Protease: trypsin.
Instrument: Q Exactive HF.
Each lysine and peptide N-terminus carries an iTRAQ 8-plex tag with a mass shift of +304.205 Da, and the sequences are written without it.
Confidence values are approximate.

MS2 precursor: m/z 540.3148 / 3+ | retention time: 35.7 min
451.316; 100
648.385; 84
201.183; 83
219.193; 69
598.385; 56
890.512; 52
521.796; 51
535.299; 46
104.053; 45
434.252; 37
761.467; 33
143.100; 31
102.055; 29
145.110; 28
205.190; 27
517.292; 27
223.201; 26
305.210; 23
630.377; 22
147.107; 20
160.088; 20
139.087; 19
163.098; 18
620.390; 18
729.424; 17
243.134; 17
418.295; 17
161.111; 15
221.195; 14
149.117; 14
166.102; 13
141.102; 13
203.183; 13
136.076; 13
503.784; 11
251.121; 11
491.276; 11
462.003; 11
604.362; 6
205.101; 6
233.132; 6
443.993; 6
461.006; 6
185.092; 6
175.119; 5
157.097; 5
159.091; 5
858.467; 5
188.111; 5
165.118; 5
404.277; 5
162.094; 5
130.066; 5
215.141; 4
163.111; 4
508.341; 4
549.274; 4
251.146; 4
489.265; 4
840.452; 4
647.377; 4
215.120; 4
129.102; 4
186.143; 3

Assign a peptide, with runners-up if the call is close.
  ETLLEMFK - 99%

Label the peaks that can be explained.
- y1, 451.316
- y2, 598.385
- y3, 729.424
- y4, 858.467
- b1, 434.252
- b2, 535.299
- b3, 648.385
- b4, 761.467
- b5, 890.512
- y4-H2O, 840.452
- b2-H2O, 517.292
- b3-H2O, 630.377
- a3, 620.390
- int. LE, 243.134
- immonium E, 102.055
- immonium M, 104.053
- cleaved tag, 305.210

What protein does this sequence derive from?
threonine--tRNA ligase (A0A3Q1GDF8), residues 225 to 232.

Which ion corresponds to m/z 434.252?
The signal at m/z 434.252 is annotated b1: the first residue (E), charge 1+.

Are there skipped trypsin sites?
None present.